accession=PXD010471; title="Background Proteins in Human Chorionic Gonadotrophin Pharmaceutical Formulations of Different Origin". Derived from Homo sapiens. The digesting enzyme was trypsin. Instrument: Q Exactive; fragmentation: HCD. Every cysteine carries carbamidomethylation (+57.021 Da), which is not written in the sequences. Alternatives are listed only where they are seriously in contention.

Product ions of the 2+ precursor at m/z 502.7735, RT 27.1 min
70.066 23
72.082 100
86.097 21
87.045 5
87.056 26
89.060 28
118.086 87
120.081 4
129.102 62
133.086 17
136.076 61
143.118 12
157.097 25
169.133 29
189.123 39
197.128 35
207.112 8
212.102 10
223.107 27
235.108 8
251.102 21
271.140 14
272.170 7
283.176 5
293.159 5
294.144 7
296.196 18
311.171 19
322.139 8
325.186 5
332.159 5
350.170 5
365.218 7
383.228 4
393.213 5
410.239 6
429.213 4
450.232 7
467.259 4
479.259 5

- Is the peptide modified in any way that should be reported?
  No, there is none to report.

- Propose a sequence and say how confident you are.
  GVNPVVSYAV
Probability: 99%

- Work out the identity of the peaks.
    118.086 y1
  189.123 y2
  157.097 b2
  271.140 b3
  467.259 b5
  450.232 b5-NH3
  129.102 a2
  169.133 PV-CO internal
  197.128 PV internal
  207.112 YA-CO internal
  212.102 NP internal
  223.107 SY-CO internal
  235.108 YA internal
  251.102 SY internal
  296.196 PVV internal
  311.171 VNP internal
  322.139 SYA internal
  332.159 VSY-H2O internal
  350.170 VSY internal
  383.228 PVVS internal
  410.239 VNPV internal
  70.066 imm P
  72.082 imm V
  87.056 imm N
  136.076 imm Y

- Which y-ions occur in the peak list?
  y1 and y2.

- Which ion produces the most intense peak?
  m/z 72.082 is identified as imm V, representing the immonium ion of valine.

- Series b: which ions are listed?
  b2, b3 and b5.